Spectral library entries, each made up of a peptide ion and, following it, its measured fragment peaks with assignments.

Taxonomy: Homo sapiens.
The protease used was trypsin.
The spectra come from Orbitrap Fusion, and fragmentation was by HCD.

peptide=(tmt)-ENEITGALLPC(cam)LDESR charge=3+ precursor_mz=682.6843
120.081	6	?
133.043	4	immonium C(cam)
158.092	6	y1-NH3
159.076	6	internal TG
175.118	19	y1
185.092	4	?
187.143	4	?
197.128	4	?
213.088	11	?
226.284	8	?
230.095	7	internal PC(cam)-CO
230.170	12	intact tag
246.128	4	?
258.090	19	internal PC(cam)
262.151	24	y2
270.109	6	?
301.653	6	?
335.192	10	?
358.196	5	?
359.214	5	b1
371.176	5	internal LPC(cam)
376.276	4	?
389.150	4	internal C(cam)LD
390.711	4	?
391.194	27	y3
399.712	29	?
408.718	7	?
423.163	5	?
428.224	24	?
437.232	4	?
438.699	10	y7 2+
473.256	12	b2
475.227	14	?
486.202	6	internal PC(cam)LD
506.217	8	y4
574.305	10	a3
581.315	5	?
588.307	10	?
602.296	64	b3
609.305	33	?
619.306	14	y5
687.388	4	a4
689.357	21	?
694.399	4	?
715.379	21	b4
722.391	34	?
779.333	19	y6
802.440	15	?
816.432	10	b5
855.435	5	b6-H2O
859.358	5	y7-NH3
872.451	4	?
873.451	44	b6
876.388	100	y7
901.513	4	?
916.493	19	a7
934.483	4	?
944.489	75	b7
989.470	11	y8
991.496	5	?
1029.573	4	a8
1057.572	20	b8
1102.562	4	y9
1144.552	13	?
How sure: confident

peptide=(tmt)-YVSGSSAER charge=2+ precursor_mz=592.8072
158.092	17	y1-NH3
173.150	6	?
175.118	100	y1
186.520	5	?
188.159	7	?
201.086	7	internal AE
226.269	43	?
230.169	93	intact tag
244.132	6	?
248.180	11	?
269.124	19	?
287.133	12	y2-NH3
358.171	12	y3-NH3
365.236	19	a1
376.277	8	?
380.264	6	?
393.231	44	b1
396.708	8	?
492.300	19	b2
549.260	6	y5
579.334	15	b3
583.801	18	precursor-H2O 2+
606.279	9	y6
636.353	16	b4
676.277	8	y7-NH3
693.317	24	y7
705.374	10	b5-H2O
723.383	20	b5
792.387	52	y8
810.422	27	b6
853.463	7	a7
881.453	20	b7
955.445	22	?
1008.487	7	?
1009.460	7	?
1010.482	18	b8
1012.464	11	?
1013.451	9	?
1026.462	25	?
1027.480	76	?
How sure: confident

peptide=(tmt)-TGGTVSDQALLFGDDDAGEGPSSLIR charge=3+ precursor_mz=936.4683
120.080	38	immonium F
133.060	13	?
175.118	53	y1
200.102	6	internal QA
203.065	21	internal SD
205.097	6	internal FG
220.092	18	?
226.265	30	?
230.170	7	intact tag
233.164	6	?
244.092	27	internal DQ
288.202	11	y2
313.113	8	internal SDQ-H2O
314.185	17	?
320.122	6	internal FGD
323.191	44	?
331.124	37	internal SDQ
357.702	7	?
366.707	19	?
401.285	8	y3
406.209	7	?
415.214	18	?
423.727	7	?
424.221	16	?
432.732	14	?
435.150	6	internal FGDD
445.259	9	b3
479.244	11	?
488.244	18	?
488.320	7	y4
488.751	13	?
514.764	7	?
515.249	6	?
523.767	67	?
528.296	11	b4-H2O
546.307	50	b4
617.379	8	a5
645.375	96	b5
672.397	22	y6
712.397	8	y7-NH3
729.423	77	y7
731.419	7	?
732.406	48	b6
847.435	69	b7
858.458	12	y8
864.468	6	?
915.488	47	y9
947.495	6	a8
975.495	54	b8
986.523	49	y10
1018.533	11	a9
1046.528	100	b9
1101.546	22	y11
1131.616	10	a10
1159.610	47	b10
1216.580	22	y12
1272.694	17	b11
1331.602	17	y13
1370.603	7	y14-H2O
1388.629	60	y14
1517.688	8	y15-H2O
1535.689	42	y15
1537.688	13	?
1648.769	15	y16
How sure: confident